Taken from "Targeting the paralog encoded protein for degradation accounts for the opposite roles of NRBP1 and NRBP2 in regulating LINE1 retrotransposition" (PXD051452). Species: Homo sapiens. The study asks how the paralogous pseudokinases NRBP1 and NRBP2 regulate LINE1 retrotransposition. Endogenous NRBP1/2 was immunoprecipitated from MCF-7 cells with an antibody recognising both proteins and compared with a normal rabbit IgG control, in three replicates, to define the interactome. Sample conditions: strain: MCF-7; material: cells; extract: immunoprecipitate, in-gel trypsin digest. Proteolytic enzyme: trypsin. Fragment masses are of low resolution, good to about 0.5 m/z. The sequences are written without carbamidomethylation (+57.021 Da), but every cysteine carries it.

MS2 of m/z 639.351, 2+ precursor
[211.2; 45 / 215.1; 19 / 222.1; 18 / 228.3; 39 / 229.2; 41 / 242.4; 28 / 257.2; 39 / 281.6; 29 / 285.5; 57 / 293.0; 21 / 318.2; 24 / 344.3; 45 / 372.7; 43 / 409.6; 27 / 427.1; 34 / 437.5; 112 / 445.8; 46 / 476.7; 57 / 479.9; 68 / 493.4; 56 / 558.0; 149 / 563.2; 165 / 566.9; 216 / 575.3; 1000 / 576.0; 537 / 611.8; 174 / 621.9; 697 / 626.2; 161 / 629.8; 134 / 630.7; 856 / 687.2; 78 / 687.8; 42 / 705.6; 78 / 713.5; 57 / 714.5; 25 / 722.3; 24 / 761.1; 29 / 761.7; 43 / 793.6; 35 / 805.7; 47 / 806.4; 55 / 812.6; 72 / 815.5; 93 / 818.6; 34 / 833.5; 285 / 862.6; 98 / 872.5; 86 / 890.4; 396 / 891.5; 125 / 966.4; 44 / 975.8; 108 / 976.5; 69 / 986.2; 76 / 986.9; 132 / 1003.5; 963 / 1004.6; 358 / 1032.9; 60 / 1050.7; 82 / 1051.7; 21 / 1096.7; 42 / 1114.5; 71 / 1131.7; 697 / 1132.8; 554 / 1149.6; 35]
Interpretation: AREAYNQGLKK
Confidence in the match: 0.95
Competing matches: nothing close
Calculated monoisotopic mass: 1276.6888 Da
Share of listed intensity explained: 47%
Backbone bonds with an ion: 5 of 10
Source protein: Pre-mRNA-processing factor 6 (PRPF6, O94906)
Residues: 728-738
Taxon: Homo sapiens
Stretches of unproven order: A1-R2, E3-Q7
Assignments:
b2-NH3	211.2
b2	228.3
y2-H2O	257.2
prec-H2O²⁺	630.7
b7-H2O	815.5
b7	833.5
b8-H2O	872.5
b8	890.4
b8 M+1	891.5
b9	1003.5
b9 M+1	1004.6
y9	1050.7
y9 M+1	1051.7
b10-NH3	1114.5
b10	1131.7
b10 M+1	1132.8